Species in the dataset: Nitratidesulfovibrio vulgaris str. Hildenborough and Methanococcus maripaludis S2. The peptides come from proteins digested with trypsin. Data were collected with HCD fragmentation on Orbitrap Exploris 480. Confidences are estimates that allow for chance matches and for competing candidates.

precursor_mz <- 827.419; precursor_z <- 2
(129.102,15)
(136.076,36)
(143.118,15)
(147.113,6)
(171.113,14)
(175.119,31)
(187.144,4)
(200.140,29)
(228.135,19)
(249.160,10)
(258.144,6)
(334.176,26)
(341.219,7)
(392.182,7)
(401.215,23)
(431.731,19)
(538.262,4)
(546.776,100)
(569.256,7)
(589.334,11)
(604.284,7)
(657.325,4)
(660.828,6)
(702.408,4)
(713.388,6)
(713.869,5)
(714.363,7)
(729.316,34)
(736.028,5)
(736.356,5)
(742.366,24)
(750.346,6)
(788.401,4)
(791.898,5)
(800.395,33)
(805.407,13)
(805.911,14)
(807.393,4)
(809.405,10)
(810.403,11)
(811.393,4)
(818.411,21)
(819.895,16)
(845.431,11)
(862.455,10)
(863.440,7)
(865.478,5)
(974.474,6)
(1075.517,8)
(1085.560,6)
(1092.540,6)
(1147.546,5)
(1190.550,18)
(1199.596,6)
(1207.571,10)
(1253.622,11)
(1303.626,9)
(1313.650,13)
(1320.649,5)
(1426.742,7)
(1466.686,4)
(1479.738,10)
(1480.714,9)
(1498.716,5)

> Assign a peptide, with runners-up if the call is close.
{"AVYIDTEGTFRPER": "99%"}

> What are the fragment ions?
  175.12 y1 +R
  401.22 y3 +PE
  862.46 y7
  431.73 y7^2+
  1092.54 y9 +TE
  546.78 y9^2+
  1207.57 y10 +D
  604.28 y10^2+
  1320.65 y11 +I
  660.83 y11^2+
  742.37 y12^2+ +Y
  791.90 y13^2+ +V
  171.11 b2 +AV
  334.18 b3 +Y
  1253.62 b11
  788.40 y6-NH3
  845.43 y7-NH3
  974.47 y8-NH3
  1075.52 y9-NH3
  538.26 y9-NH3^2+
  1190.55 y10-NH3
  1303.63 y11-NH3
  1466.69 y12-NH3
  143.12 a2
  818.41 prec-H2O^2+
  392.18 int YID
  136.08 immonium Y